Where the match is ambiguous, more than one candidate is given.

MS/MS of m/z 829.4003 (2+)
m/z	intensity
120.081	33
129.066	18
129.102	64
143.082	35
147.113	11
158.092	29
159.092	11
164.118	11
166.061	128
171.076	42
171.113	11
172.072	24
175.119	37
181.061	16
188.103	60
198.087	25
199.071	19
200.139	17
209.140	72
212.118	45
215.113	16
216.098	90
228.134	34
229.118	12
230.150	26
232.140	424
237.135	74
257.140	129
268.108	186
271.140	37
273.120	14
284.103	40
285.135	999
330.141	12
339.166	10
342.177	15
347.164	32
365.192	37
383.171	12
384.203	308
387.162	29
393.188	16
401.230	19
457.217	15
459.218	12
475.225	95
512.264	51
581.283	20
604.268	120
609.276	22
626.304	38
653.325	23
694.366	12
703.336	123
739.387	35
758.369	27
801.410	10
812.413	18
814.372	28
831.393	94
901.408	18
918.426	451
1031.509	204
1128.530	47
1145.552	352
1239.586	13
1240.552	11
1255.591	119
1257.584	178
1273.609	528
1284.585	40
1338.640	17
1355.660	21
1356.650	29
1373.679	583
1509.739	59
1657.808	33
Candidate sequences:
1. FHVQNLSQVEQDGR via the M+1 peak, probable
Theoretical neutral mass: 1655.8016 Da
Explained intensity: 73%
Cleavages seen: 13 of 13
Observed mass: 1656.786 Da (M+1 peak)
Interpreted peaks:
120.081 imm(F)
158.092 y1-NH3
175.119 y1
188.103 int(SQ-CO)
198.087 int(SQ-H2O)
200.139 int(VQ-CO)
209.140 int(HV-CO)
215.113 y2-NH3
216.098 int(SQ)
228.134 int(VQ)
229.118 int(VE)
232.140 y2
237.135 int(HV)
257.140 a2
285.135 b2
330.141 y3-NH3
342.177 int(VQN)
347.164 y3
365.192 int(HVQ)
384.203 b3
457.217 y4-H2O
475.225 y4
512.264 b4
604.268 y5
609.276 b5-NH3
626.304 b5
703.336 y6
739.387 b6
814.372 y7-NH3
831.393 y7
901.408 y8-NH3
918.426 y8
1031.509 y9
1128.530 y10-NH3
1145.552 y10
1255.591 y11-H2O
1273.609 y11
1355.660 y12-NH3
1509.739 y13

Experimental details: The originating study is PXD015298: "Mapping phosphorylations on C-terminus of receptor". The study maps phosphorylation sites on the C-terminal tail of the engineered receptor β2V2R, a GPCR in complex with beta-arrestin, produced in insect cells. Gel bands of the receptor were digested and analysed to find the phosphorylation states of C-terminal peptides. The sample: organism: Spodoptera frugiperda; extract: in-gel tryptic digest. The digest was prepared with trypsin. Measurements were performed with Q Exactive HF as the instrument. Fragment m/z values are singly charged equivalents where a charge could be assigned, and as recorded otherwise.